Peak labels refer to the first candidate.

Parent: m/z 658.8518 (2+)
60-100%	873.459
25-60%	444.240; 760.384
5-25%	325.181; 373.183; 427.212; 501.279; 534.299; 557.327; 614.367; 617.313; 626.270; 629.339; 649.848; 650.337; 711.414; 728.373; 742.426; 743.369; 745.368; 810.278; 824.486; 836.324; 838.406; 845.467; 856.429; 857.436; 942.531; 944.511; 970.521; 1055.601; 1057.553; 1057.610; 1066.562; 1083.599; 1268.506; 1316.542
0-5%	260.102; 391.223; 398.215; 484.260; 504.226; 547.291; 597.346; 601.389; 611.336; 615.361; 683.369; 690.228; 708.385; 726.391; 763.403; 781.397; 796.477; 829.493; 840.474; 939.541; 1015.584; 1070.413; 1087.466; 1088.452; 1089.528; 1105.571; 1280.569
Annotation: 444.240: y(4); 557.327: y(5) +L; 944.511: y(8) +KQM; 1057.610: y(9) +L; 260.102: b(2) +MQ; 373.183: b(3) +L; 501.279: b(4) +K; 629.339: b(5) +Q; 760.384: b(6) +M; 873.459: b(7) +L; 970.521: b(8) +P; 1083.599: b(9) +L; 427.212: y(4)-17; 484.260: b(4)-17; 611.336: b(5)-18; 743.369: b(6)-17; 856.429: b(7)-17; 1066.562: b(9)-17; 845.467: a(7); 1055.601: a(9); 649.848: prec-18^2+; 650.337: prec-17^2+; 325.181: int PLN
Interpretation: MQLKQMLPLNT 99%
Mods: none
Chemical formula: C57H101N15O16S2
Calculated mass: 1315.6992 Da
Precursor mass error: -7.7 ppm
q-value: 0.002
Source protein: Exportin-1 (XPO1, O14980)
Position in protein: 292-302
Organism: Homo sapiens

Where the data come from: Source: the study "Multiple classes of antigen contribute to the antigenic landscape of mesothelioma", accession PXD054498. The material is from Homo sapiens. No protease digestion was performed before the peptides were measured. Instrument: Bruker Daltonics timsTOF series.